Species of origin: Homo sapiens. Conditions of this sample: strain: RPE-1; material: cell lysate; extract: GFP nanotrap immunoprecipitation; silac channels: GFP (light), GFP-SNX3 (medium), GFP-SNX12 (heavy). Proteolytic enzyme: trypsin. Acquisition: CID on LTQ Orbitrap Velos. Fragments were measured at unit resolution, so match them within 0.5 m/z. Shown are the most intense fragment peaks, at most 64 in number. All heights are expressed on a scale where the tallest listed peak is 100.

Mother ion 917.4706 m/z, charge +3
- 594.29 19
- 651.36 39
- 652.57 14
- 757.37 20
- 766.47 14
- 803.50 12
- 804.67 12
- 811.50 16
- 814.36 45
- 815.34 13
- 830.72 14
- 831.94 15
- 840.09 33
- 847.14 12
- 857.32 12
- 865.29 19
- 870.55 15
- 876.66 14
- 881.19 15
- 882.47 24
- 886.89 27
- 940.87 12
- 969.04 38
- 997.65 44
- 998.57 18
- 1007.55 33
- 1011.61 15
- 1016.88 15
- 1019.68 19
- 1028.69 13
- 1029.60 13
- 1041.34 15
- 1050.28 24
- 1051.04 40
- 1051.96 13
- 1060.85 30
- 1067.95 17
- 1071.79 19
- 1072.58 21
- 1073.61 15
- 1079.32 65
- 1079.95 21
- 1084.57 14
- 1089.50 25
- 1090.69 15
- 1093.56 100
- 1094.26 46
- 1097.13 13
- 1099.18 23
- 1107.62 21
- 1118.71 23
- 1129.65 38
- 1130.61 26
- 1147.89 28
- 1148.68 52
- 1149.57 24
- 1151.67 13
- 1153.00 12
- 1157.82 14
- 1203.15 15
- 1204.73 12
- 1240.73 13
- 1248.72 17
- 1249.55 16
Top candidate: HVPVVYVD[Carbamidomethyl]YPGPASLTQIYGTFNR
Posterior probability: 0.20
Not ruled out: H[Carbamidomethyl]VPVVYVDYPGPASLTQIYGTFNR (0.15); something else (0.65)
Peak identities (top candidate):
y5	594.29
y6	757.37
y7	870.55
y15^2+	811.50
y18^2+	1028.69
b9	1129.65
b18^2+	997.65
b19^2+	1079.32
b20^2+	1107.62
b9 isotope	1130.61